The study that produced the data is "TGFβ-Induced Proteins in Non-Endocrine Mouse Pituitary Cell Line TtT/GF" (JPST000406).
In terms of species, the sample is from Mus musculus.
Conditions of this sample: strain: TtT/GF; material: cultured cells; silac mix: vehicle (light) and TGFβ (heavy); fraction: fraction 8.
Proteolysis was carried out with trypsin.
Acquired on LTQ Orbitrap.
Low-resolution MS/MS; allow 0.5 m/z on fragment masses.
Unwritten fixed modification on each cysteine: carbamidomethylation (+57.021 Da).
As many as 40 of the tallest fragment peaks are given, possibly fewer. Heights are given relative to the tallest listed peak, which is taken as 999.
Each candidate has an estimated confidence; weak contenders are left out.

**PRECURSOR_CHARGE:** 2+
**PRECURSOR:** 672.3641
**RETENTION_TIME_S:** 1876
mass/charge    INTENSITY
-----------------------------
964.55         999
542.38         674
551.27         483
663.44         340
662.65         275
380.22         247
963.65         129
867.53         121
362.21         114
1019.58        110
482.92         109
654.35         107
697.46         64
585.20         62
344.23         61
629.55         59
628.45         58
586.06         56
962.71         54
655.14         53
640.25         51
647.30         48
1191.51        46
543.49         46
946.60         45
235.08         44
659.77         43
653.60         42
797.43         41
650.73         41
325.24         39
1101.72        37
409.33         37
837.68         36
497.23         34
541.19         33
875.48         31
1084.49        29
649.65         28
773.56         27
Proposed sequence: IEHPGLSIGDTAK[Label:13C(6)], 99%
Molecular formula: C52[13C]6H96N16O20; Cleavages seen: 7 of 12; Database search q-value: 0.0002
Fragment annotation:
y3	325.24
b3-H2O	362.21
b3	380.22
y10(2+)	482.92
y5	497.23
y11-H2O(2+)	542.38
y11(2+)	551.27
b6	647.30
prec-H2O(2+)	663.44
y7	697.46
y9	867.53
y10-H2O	946.60
y10	964.55
b10	1019.58
y11	1101.72
b12	1191.51